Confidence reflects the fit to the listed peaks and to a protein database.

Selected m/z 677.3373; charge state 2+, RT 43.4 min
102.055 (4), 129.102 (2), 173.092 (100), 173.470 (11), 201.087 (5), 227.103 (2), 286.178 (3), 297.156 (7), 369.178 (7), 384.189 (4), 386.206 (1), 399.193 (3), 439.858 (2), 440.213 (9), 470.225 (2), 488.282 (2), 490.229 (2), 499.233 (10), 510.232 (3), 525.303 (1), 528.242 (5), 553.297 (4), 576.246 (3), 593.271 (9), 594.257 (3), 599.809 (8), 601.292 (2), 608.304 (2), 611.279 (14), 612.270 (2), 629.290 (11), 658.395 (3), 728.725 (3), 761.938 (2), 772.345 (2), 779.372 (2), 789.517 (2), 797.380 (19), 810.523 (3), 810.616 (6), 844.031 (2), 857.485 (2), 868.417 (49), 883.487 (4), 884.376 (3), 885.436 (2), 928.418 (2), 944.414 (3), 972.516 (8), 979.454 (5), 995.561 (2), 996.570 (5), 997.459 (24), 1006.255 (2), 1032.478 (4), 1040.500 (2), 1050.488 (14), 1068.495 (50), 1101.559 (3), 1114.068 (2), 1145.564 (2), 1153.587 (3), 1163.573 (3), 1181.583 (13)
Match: PAQSGSTPAAEALPG
P(correct): 0.99
Alternatives: none
Calculated monoisotopic mass: 1352.6572 Da; Error: +2.1 ppm; Intensity explained: 73%; Bonds covered: 9 of 14; From protein: Integral membrane protein DGCR2/IDD (DGCR2, P98153); Organism: Homo sapiens; Neutral mass: 1352.660 Da
Peaks accounted for:
  173.092 y2
  286.178 y3
  297.156 b3
  384.189 b4
  528.242 b6
  629.290 b7
  797.380 b9
  868.417 b10
  997.459 b11
  1068.495 b12
  1181.583 b13
  510.232 b6-H2O
  611.279 b7-H2O
  779.372 b9-H2O
  979.454 b11-H2O
  1050.488 b12-H2O
  1163.573 b13-H2O
  601.292 a7
  1040.500 a12
  1153.587 a13
  201.087 int. AE
  369.178 int. PAAE
  440.213 int. PAAEA
  553.297 int. PAAEAL
  102.055 Imm-E

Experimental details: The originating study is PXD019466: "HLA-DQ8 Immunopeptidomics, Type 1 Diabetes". Sampled organism(s): Homo sapiens. Peptides presented by HLA-DQ8 were immunopurified from one EBV-transformed B lymphoblastoid cell line to identify linear, spliced and modified peptides. The design is a single sample split into HPLC fractions, with no comparison between conditions. The sample: material: B lymphoblastoid cells (EBV-transformed), HLA-DQ8 immunopurified peptides; extract: anti-HLA-DQ immunoaffinity, acid elution. The peptides under study were measured in the absence of a protease digestion step. Instrument used: Orbitrap Fusion.